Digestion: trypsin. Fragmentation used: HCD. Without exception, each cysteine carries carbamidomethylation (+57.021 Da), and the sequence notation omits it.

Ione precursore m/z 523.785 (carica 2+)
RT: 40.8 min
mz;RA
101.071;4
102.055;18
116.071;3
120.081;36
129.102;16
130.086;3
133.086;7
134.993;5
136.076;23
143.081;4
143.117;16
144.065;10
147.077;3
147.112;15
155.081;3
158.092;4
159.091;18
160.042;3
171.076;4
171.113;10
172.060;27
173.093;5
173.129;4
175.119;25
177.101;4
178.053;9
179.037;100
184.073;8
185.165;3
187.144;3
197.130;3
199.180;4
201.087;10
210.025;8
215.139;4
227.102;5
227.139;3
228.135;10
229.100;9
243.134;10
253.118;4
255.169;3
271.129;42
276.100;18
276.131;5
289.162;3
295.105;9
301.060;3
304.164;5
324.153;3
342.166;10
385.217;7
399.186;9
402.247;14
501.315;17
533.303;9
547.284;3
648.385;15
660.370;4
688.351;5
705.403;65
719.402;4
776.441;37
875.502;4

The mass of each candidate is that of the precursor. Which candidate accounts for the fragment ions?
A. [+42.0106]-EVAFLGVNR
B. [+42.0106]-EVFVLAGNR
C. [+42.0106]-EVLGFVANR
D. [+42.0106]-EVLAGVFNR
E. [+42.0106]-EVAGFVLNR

E, peptide [+42.0106]-EVAGFVLNR. Ion matches (b and y): 8 for A, 6 for B, 6 for C, 6 for D and 12 for E.

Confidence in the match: secure, 99%
Fragment annotation:
175.12  y1
289.16  y2
402.25  y3
501.32  y4
648.39  y5
705.40  y6
776.44  y7
875.50  y8
172.06  b1
271.13  b2
342.17  b3
399.19  b4
158.09  y1-17
385.22  y3-17
253.12  b2-18
324.15  b3-18
144.07  a1
243.13  a2
143.12  int VA-28
171.11  int VA
228.14  int LN
304.16  int GFV
102.06  immonium E
120.08  immonium F